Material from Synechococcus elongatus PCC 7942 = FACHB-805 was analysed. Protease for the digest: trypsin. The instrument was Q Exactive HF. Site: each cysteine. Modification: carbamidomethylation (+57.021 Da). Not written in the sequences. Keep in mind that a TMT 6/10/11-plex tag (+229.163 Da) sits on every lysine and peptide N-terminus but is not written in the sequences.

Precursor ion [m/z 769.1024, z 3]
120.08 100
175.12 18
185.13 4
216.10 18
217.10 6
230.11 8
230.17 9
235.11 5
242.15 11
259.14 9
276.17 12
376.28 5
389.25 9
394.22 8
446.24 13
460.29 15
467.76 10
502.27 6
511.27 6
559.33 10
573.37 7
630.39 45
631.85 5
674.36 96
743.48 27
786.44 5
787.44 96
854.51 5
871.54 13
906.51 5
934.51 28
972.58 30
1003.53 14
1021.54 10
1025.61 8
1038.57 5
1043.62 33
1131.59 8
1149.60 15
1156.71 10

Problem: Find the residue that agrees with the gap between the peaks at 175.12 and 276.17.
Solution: Gap: 101.05 | Match: threonine (T) | Residue mass: 101.05

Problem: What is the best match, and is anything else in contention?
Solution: SEIDLFSQLATQLGLAITR
Est. probability: 0.99

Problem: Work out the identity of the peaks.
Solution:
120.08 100 immonium F
175.12 18 y1
185.13 4 internal LA
216.10 18 internal SQ
217.10 6 internal FS-H2O
230.11 8 internal TQ
230.17 9 cleaved tag
235.11 5 internal FS
242.15 11 internal QL
259.14 9 y2-NH3
276.17 12 y2
376.28 5 n/a
389.25 9 y3
394.22 8 n/a
446.24 13 b2
460.29 15 y4
467.76 10 n/a
502.27 6 n/a
511.27 6 n/a
559.33 10 b3
573.37 7 y5
630.39 45 y6
631.85 5 n/a
674.36 96 b4
743.48 27 y7
786.44 5 n/a
787.44 96 b5
854.51 5 y8-NH3
871.54 13 y8
906.51 5 a6
934.51 28 b6
972.58 30 y9
1003.53 14 b7-H2O
1021.54 10 b7
1025.61 8 y10-H2O
1038.57 5 n/a
1043.62 33 y10
1131.59 8 b8-H2O
1149.60 15 b8
1156.71 10 y11

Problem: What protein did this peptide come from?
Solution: Methyl-accepting chemotaxis sensory transducer with phytochrome sensor (Synpcc7942_0858, Q31PY1), residues 858 to 876 (other genes whose proteins hold it: 1).

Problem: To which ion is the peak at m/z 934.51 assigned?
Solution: It is b6 at m/z 934.51: the first 6 residues (SEIDLF), charge 1+.